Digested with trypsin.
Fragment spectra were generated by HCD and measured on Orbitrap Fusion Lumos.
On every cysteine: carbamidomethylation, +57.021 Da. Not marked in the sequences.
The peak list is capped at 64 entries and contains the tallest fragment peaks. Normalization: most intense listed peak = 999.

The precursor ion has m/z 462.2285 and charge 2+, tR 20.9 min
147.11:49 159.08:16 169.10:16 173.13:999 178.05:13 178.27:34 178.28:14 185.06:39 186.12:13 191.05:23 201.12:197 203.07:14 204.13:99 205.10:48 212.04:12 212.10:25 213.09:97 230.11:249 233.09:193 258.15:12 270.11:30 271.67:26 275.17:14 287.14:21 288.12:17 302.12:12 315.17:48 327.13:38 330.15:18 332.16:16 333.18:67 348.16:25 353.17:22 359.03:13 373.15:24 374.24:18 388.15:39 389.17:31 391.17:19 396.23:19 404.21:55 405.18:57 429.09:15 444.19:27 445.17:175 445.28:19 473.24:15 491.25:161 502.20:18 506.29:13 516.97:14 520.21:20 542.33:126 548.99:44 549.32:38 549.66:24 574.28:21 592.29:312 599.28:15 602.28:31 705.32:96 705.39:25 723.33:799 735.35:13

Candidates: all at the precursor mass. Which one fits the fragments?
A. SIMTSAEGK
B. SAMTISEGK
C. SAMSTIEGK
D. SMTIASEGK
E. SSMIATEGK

A

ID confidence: 99%
Interpreted peaks: 147.11 is y1, 159.08 is internal SA, 173.13 is a2, 186.12 is y2-H2O, 201.12 is b2, 204.13 is y2, 270.11 is internal SAE-H2O, 288.12 is internal SAE, 315.17 is y3-H2O, 332.16 is b3, 333.18 is y3, 353.17 is y7-H2O++, 389.17 is internal TSAE, 391.17 is internal MTSA, 404.21 is y4, 473.24 is y5-H2O, 491.25 is y5, 574.28 is y6-H2O, 592.29 is y6, 705.32 is y7-H2O, 723.33 is y7